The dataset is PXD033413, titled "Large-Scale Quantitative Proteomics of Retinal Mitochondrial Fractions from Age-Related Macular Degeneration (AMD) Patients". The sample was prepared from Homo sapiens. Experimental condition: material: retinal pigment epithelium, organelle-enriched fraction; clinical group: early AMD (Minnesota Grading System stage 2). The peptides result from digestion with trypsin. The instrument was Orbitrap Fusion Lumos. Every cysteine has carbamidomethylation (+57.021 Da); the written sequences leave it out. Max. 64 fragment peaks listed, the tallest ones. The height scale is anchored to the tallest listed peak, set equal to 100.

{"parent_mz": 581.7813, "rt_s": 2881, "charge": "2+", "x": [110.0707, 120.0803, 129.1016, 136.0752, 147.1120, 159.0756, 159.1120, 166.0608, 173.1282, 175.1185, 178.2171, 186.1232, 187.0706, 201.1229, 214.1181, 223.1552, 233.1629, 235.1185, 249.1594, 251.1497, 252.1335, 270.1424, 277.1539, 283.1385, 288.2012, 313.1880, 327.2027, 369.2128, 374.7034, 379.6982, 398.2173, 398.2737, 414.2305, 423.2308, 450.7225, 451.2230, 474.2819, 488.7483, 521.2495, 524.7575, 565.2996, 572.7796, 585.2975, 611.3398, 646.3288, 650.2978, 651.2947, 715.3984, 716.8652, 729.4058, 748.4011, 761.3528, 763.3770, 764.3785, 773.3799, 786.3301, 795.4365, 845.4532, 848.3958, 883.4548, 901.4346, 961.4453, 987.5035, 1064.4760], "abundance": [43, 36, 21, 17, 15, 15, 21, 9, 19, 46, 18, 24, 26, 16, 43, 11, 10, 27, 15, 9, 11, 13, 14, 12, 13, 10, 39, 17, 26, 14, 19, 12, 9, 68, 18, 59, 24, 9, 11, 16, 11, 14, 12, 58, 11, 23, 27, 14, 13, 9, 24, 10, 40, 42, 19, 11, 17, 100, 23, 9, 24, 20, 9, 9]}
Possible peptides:
1. DAMPHHWIR	secure, 99%
Mods: none
Mass error: -1.8 ppm
Bond coverage: 7 of 8
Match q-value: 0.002
Source protein: Diacylglycerol kinase epsilon (DGKE, P52429)
Protein positions: 121-129
Measured neutral mass: 1161.548 Da
Termini: one end was not made by the enzyme
Residues whose order the peaks leave open: D1-A2
Annotated peaks:
immonium H: 110.0707
a2: 159.0756
y1: 175.1185
b2: 187.0706
y2: 288.2012
y5^2: 374.7034
y6^2: 423.2308
y3: 474.2819
y7^2: 488.7483
p-18^2: 572.7796
y4: 611.3398
y5: 748.4011
y6: 845.4532